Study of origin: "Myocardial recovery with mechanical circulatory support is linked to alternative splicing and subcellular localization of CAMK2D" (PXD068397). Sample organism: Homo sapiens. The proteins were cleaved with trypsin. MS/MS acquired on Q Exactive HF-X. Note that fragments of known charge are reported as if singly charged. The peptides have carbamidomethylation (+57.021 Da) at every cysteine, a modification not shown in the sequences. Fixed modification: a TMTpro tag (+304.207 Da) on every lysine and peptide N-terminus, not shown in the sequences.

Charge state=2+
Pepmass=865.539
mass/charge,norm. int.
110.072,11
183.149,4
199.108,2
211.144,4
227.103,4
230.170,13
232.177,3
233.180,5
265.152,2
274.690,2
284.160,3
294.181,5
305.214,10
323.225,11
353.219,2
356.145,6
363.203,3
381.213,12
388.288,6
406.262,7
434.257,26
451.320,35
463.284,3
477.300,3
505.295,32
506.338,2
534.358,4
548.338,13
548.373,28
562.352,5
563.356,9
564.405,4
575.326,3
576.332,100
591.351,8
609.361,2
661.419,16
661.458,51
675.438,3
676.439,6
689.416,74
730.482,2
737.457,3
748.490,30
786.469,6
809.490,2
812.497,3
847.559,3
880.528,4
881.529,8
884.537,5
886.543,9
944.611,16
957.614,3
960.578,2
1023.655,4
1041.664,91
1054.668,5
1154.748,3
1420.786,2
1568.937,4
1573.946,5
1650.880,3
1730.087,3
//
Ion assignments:
451.320,y1
564.405,y2
661.458,y3
748.490,y4
847.559,y5
944.611,y6
1041.664,y7
1154.748,y8
434.257,b1
505.295,b2
576.332,b3
689.416,b4
786.469,b5
730.482,y4-H2O
1023.655,y7-H2O
406.262,a1
477.300,a2
548.338,a3
661.419,a4
183.149,internal-LP-CO
211.144,internal-LP
284.160,internal-PVS
294.181,internal-PPV
353.219,internal-AALP
381.213,internal-PPVS
591.351,internal-PPVSPL
305.214,cleaved tag
Call: EAALPPVSPLK (confidence 99%)
Theoretical neutral mass: 1729.0635 Da
Explained intensity: 74%
Bonds covered: 10 of 10
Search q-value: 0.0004
From protein: Eukaryotic translation initiation factor 4 gamma 1 (EIF4G1, Q04637)
Protein positions: 1224-1234
Measured neutral mass: 1729.063 Da